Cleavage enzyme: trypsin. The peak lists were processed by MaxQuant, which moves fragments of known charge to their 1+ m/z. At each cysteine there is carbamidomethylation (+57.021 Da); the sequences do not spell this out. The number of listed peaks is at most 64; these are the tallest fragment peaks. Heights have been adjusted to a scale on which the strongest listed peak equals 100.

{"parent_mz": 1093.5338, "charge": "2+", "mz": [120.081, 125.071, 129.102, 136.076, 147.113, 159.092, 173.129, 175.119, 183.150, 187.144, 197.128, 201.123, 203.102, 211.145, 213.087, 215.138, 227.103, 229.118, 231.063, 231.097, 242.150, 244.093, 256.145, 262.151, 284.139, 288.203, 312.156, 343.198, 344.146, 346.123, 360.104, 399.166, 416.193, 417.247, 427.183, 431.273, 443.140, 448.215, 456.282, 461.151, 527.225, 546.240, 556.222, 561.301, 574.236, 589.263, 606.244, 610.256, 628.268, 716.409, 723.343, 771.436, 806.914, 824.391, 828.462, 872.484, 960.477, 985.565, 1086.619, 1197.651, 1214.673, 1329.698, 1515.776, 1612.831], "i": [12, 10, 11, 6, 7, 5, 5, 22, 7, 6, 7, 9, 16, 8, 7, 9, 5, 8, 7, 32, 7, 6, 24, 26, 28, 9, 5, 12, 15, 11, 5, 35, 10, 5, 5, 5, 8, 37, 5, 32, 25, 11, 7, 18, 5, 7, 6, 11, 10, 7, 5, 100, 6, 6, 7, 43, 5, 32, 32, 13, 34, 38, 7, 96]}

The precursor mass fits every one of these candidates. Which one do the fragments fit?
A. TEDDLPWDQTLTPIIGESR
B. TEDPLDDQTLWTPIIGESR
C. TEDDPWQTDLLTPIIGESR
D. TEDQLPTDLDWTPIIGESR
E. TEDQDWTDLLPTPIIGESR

A. Count of matched b and y ions: 17 for A, 9 for B, 10 for C, 8 for D and 8 for E.

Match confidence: 99%
Peak assignments: 159.09 W immonium, 175.12 y1, 183.15 internal-LP-CO, 187.14 internal-TL-CO, 197.13 internal-TL-H2O, 201.12 internal-DL-CO, 203.10 a2, 211.15 internal-LP, 213.09 b2-H2O, 215.14 internal-TL, 229.12 internal-DL, 231.06 internal-DD, 231.10 b2, 244.09 internal-DQ, 256.15 internal-PW-CO, 262.15 y2, 284.14 internal-PW, 343.20 internal-QTL, 344.15 internal-DDL, 346.12 b3, 360.10 internal-EDD, 399.17 internal-PWD, 443.14 b4-H2O, 448.22 y4, 461.15 b4, 527.23 internal-PWDQ, 546.24 a5, 556.22 b5-H2O, 561.30 y5, 574.24 b5, 628.27 internal-PWDQT, 771.44 y7, 806.91 y14++, 872.48 y8, 985.57 y9, 1086.62 y10, 1197.65 y11-NH3, 1214.67 y11, 1329.70 y12, 1515.78 y13, 1612.83 y14